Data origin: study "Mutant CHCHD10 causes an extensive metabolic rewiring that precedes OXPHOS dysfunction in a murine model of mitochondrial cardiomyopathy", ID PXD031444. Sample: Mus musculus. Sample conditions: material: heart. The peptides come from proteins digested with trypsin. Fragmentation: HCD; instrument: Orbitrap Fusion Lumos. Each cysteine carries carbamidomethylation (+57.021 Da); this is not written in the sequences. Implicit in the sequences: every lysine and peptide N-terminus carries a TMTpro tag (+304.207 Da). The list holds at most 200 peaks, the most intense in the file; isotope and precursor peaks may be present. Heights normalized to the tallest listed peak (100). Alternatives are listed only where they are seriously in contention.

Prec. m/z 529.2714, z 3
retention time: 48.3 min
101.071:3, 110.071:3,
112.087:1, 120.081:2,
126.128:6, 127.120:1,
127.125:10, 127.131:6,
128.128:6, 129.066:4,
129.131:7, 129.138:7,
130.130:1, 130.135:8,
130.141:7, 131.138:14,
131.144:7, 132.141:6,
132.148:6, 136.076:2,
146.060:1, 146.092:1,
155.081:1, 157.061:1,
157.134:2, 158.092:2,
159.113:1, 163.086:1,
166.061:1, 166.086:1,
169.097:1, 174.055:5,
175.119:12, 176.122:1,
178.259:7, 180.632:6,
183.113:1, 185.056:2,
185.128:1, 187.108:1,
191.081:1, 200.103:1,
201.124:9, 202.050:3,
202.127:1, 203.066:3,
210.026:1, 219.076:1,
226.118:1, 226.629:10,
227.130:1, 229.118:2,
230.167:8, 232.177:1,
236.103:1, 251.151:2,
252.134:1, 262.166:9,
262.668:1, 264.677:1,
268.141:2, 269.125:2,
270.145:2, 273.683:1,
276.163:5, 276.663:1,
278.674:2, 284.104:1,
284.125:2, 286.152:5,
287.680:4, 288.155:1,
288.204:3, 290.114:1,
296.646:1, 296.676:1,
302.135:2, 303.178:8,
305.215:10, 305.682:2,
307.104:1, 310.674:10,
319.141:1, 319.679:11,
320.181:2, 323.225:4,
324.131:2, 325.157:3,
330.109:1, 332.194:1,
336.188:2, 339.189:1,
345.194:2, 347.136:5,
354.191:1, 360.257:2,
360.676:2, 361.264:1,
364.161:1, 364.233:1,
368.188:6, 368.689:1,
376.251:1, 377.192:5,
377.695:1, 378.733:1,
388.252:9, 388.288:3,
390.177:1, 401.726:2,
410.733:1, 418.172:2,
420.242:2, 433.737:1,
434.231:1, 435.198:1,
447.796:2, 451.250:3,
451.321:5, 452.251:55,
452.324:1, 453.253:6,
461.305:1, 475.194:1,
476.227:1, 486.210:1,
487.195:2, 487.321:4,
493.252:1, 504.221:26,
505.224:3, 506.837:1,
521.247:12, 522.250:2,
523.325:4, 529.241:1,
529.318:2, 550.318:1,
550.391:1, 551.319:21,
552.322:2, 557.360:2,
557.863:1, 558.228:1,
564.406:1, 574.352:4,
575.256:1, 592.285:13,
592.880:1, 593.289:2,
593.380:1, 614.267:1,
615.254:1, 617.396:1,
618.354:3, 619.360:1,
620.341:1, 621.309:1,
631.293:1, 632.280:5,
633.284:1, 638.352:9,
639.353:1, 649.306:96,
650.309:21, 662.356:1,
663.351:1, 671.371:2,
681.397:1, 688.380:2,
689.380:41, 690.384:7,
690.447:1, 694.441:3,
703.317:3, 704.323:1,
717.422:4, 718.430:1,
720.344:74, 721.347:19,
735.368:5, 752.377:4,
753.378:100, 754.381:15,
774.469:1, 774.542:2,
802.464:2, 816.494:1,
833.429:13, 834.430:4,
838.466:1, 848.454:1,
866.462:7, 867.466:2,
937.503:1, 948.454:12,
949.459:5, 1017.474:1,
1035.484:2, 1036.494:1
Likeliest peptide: M(+15.99)VSDIAGAW(+31.99)QR, 90%
Chemical formula: C61[13C]7H109N17[15N]2O22S | Calculated mass: 1584.7891 Da | Matched intensity: 76% | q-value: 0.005 | From protein: Alpha-actinin-2 (Actn2, Q9JI91) | Protein positions: 367-377 | Species: Mus musculus | Neutral mass: 1584.792 Da
Peaks accounted for:
y1: 175.119
y2: 303.178
y3: 521.247
y4: 592.285
y4^2: 296.646
y5: 649.306
y5^2: 325.157
y6: 720.344
y6^2: 360.676
y7: 833.429
y8: 948.454
y9: 1035.484
b1: 452.251
b2: 551.319
b3: 638.352
b4: 753.378
b5: 866.462
b6: 937.503
y1-NH3: 158.092
y2-NH3: 286.152
y3-NH3: 504.221
y4-NH3: 575.256
y5-NH3: 632.280
y6-NH3: 703.317
y9-H2O: 1017.474
b2-CH4SO: 487.321
b3-CH4SO: 574.352
b3-H2O: 620.341
b4-CH4SO: 689.380
b4-H2O: 735.368
b5-CH4SO: 802.464
b5-H2O: 848.454
a2: 523.325
a5: 838.466
internal AG: 129.066
internal IA-CO: 157.134
internal VS-CO: 159.113
internal VS-H2O: 169.097
internal SD-H2O: 185.056
internal IA: 185.128
internal VS: 187.108
internal AGA: 200.103
internal DI-CO: 201.124
internal SD: 203.066
internal DI: 229.118
internal VSD-H2O: 284.125
internal AW(+31.99): 290.114
internal VSD: 302.135
internal W(+31.99)Q-CO: 319.141
internal W(+31.99)Q: 347.136
internal AW(+31.99)Q: 418.172
internal GAW(+31.99)Q: 475.194
Q immonium: 101.071
R-NH3 immonium: 112.087
whole tag: 305.215
reporter ion: 126.128
reporter ion: 127.120
reporter ion: 127.125
reporter ion: 127.131
reporter ion: 128.128
reporter ion: 129.131
reporter ion: 129.138
reporter ion: 130.130
reporter ion: 130.135
reporter ion: 130.141
reporter ion: 131.138
reporter ion: 131.144
reporter ion: 132.141
reporter ion: 132.148
y1 iso1: 176.122
internal DI-CO iso1: 202.127
b1 iso1: 453.253
y3-NH3 iso1: 505.224
y3 iso1: 522.250
b2 iso1: 552.322
y4 iso1: 593.289
y5-NH3 iso1: 633.284
b3 iso1: 639.353
y5 iso1: 650.309
b4-CH4SO iso1: 690.384
y6-NH3 iso1: 704.323
y6 iso1: 721.347
b4 iso1: 754.381
y7 iso1: 834.430
b5 iso1: 867.466
y8 iso1: 949.459
y9 iso1: 1036.494